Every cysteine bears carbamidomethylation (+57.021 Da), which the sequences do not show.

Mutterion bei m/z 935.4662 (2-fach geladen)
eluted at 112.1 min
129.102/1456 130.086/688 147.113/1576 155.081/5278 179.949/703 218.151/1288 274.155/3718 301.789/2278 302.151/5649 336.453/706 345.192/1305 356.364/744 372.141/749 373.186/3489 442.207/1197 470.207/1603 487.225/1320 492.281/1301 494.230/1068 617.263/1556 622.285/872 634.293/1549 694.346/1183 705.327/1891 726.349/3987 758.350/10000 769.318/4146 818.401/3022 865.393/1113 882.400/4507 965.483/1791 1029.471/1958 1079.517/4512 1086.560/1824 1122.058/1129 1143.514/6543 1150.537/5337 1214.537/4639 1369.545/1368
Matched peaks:
| m/z | ion |
|---|---|
| 129.102 | y1-H2O |
| 130.086 | y1-NH3 |
| 147.113 | y1 |
| 155.081 | int(PG) |
| 218.151 | y2 |
| 302.151 | int(PGF) |
| 373.186 | int(PGFA) |
| 492.281 | b5-NH3 |
| 494.230 | y4 |
| 622.285 | y5 |
| 634.293 | int(PGFANF) |
| 705.327 | y6-CH4SO |
| 726.349 | y13-CH4SO++ |
| 758.350 | y13++ |
| 769.318 | y6 |
| 818.401 | y7-CH4SO |
| 882.400 | y7 |
| 1029.471 | y8 |
| 1079.517 | y9-CH4SO |
| 1143.514 | y9 |
| 1214.537 | y10 |
Leading candidate: QIIPGFANFLM[+15.9949]QM[+15.9949]EAK (secure)
Modified residues: oxidation on M11 and oxidation on M13
Elemental formula: C84H132N20O24S2
Backbone bonds with an ion: 10 of 15
From protein: Importin N-terminal domain-containing protein (SMACR_02551, A0A8S8ZGY0)
Species: Sordaria macrospora
Observed mass: 1868.918 Da
Residues the ladder does not order: Q1-I3, P4-F6, M13-E14

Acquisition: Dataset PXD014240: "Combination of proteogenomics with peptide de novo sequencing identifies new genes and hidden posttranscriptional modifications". Sample organism: Sordaria macrospora. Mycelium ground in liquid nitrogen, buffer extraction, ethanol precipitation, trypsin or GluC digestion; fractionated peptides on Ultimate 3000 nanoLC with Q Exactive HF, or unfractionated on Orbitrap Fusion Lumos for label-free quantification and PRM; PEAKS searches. Sample details: strain: R19027 (wild type); genotype: wild type; genome: PRJNA391581; material: mycelium; time: 7 days; medium: BMM liquid medium; method: trypsin digestion, pH 8. The digest was prepared with trypsin.